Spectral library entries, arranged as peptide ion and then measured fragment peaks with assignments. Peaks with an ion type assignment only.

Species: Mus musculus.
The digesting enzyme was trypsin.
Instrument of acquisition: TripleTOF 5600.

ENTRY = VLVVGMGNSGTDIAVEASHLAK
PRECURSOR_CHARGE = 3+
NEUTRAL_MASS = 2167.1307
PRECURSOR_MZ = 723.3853
idx	mz	rel_int	Annotation
1	185.17	500	a2
2	213.16	443	b2
3	256.16	224	internal VVG
4	312.23	680	b3
5	538.30	225	y5-NH3
6	555.33	168	y5
7	626.37	517	y6
8	755.40	714	y7
9	854.46	833	y8
10	857.46	168	b9
11	925.51	999	y9
12	928.96	612	y19²⁺
13	978.49	408	y20²⁺
14	1038.58	307	y10
15	1153.62	408	y11
16	1311.69	504	y13
17	1398.70	225	y14
18	1569.78	486	y16
19	1700.87	428	b18
//
P(correct): 99%

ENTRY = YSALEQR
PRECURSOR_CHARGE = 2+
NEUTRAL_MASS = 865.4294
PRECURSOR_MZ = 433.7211
idx	mz	rel_int	Annotation
1	136.07	277	imm(Y)
2	223.10	255	a2
3	233.09	176	b2-H2O
4	251.10	192	b2
5	303.18	108	y2
6	304.13	155	b3-H2O
7	545.30	393	y4
8	616.35	956	y5
9	685.35	43	y6-H2O
10	703.37	999	y6
//
P(correct): 98%